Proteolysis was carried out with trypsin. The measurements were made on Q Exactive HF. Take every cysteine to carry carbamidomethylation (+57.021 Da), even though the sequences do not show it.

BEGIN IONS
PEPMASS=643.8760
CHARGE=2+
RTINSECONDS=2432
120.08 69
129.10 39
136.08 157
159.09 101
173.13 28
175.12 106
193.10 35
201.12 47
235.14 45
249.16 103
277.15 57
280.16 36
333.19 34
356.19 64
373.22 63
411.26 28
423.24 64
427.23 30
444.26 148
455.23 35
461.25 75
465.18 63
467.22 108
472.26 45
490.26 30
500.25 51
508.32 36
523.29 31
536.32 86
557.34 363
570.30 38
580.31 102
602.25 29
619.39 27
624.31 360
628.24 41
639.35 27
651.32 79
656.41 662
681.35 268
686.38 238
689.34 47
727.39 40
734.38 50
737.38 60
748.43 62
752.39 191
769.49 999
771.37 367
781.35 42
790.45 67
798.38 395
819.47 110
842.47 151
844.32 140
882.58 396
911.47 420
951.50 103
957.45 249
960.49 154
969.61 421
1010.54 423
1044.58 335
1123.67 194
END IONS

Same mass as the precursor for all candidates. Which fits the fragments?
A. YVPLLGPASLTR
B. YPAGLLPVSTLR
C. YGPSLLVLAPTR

Select C (YGPSLLVLAPTR).

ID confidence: firm
Marked peaks: 136.08 Imm-Y, 175.12 y1, 193.10 a2, 356.19 y3-NH3, 373.22 y3, 411.26 PSLL internal, 427.23 y4-NH3, 444.26 y4, 500.25 b5-H2O, 557.34 y5, 656.41 y6, 769.49 y7, 882.58 y8, 969.61 y9, 1123.67 y11